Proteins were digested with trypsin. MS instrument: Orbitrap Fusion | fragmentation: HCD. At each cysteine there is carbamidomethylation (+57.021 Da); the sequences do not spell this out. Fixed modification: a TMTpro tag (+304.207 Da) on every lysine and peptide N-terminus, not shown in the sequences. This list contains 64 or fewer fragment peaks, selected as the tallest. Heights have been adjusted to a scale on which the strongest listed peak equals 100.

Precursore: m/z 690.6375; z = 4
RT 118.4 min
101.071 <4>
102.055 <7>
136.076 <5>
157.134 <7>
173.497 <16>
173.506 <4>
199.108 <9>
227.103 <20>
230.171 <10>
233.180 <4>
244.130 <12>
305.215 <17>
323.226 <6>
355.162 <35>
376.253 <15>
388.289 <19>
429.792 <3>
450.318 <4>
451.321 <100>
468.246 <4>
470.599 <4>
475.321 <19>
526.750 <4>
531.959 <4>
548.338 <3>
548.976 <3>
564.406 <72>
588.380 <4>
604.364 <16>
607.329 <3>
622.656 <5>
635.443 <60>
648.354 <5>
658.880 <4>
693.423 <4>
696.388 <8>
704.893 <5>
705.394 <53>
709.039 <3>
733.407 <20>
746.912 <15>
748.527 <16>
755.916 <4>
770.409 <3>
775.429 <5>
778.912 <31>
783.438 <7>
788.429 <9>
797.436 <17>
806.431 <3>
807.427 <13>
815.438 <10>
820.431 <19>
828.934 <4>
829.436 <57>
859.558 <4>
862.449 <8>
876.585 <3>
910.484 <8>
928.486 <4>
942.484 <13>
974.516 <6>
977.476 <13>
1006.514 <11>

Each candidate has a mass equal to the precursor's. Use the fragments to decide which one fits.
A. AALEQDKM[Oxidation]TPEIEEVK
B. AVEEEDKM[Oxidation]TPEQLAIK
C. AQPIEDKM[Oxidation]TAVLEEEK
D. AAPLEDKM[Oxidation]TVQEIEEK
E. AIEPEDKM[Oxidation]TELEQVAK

Choice B, AVEEEDKM[Oxidation]TPEQLAIK. b and y ions matched in the spectrum: 3 for A, 16 for B, 2 for C, 2 for D and 3 for E.

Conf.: very strong, 99%
Assigned peaks:
451.321  y1
564.406  y2
635.443  y3
829.436  b9^2
705.394  b7^2
355.162  int. PEQ
778.912  b8^2
733.407  b4
227.103  int. PE
475.321  b2
820.431  b9-18^2
305.215  whole tag
604.364  b3
748.527  y4
376.253  b1
942.484  b11^2
977.476  b6
1006.514  b12^2
199.108  int. TP
862.449  b5
696.388  b7-18^2
102.055  E immonium
859.558  y5-17
101.071  Q immonium
468.246  int. PEQL
548.338  int. DK
876.585  y5